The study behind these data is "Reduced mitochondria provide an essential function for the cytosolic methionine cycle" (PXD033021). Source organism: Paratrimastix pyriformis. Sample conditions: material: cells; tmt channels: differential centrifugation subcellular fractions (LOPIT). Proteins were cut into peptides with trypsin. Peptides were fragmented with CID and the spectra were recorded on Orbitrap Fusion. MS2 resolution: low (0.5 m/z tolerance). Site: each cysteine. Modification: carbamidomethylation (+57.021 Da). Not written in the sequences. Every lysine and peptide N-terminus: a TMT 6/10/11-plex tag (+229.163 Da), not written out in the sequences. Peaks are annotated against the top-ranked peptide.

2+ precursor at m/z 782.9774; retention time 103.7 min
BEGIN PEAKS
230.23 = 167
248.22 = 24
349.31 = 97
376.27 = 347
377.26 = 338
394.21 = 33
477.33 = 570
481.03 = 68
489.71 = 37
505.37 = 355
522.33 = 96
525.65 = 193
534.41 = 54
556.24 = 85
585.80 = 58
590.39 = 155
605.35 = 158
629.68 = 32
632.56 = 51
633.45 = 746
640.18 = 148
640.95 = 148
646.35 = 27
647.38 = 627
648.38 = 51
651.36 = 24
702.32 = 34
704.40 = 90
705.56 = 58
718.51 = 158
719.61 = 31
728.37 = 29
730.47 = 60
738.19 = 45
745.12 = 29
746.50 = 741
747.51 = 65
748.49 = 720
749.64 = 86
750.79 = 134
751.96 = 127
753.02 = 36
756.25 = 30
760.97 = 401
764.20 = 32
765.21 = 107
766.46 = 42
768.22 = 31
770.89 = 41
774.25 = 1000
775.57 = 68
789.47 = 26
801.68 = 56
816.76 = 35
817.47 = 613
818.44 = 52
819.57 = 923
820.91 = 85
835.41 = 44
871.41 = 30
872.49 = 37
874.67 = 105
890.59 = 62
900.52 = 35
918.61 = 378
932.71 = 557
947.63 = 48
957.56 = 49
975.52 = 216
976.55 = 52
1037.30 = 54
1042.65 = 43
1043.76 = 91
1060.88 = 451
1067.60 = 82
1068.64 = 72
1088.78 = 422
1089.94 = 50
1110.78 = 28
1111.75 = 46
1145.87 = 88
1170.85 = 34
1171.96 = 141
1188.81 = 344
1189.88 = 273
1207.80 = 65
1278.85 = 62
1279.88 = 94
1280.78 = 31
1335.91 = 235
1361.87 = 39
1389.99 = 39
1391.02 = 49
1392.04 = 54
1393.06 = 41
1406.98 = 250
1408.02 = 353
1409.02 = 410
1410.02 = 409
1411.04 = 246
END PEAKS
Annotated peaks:
ion	m/z
y1+	376.27
y3+	590.39
y4+	647.38
y5+	748.49
y6+	819.57
y7+	932.71
y8+	1060.88
y9+	1188.81
b2+	505.37
b3+	633.45
b4+	746.50
b5+	817.47
b6+	918.61
b7+	975.52
b8+	1088.78
y5-H2O+	730.47
y8-H2O+	1042.65
y8-NH3+	1043.76
y9-H2O+	1170.85
b6-H2O+	900.52
b7-H2O+	957.56
a1+	349.31
a3+	605.35
a4+	718.51
a6+	890.59
a7+	947.63
y2+ or a2+	477.33
precursor-H2O++	774.25
y4+ 13C	648.38
b4+ 13C	747.51
y5+ 13C	749.64
b5+ 13C	818.44
b7+ 13C	976.55
b8+ 13C	1089.94
y9+ 13C	1189.88
Interpretation: FQQLATGITK, probability 99%
Elemental formula: C66[13C]8H123N15[15N]2O19; Calculated monoisotopic mass: 1563.9390 Da; Mass error: +0.8 ppm; Explained intensity: 63%; Bond coverage: 9 of 9; Protein: Uncharacterized protein (PAPYR_1762, A0ABQ8UR88); Protein positions: 142-151; Observed mass: 1563.940 Da; Order not shown by the fragments: none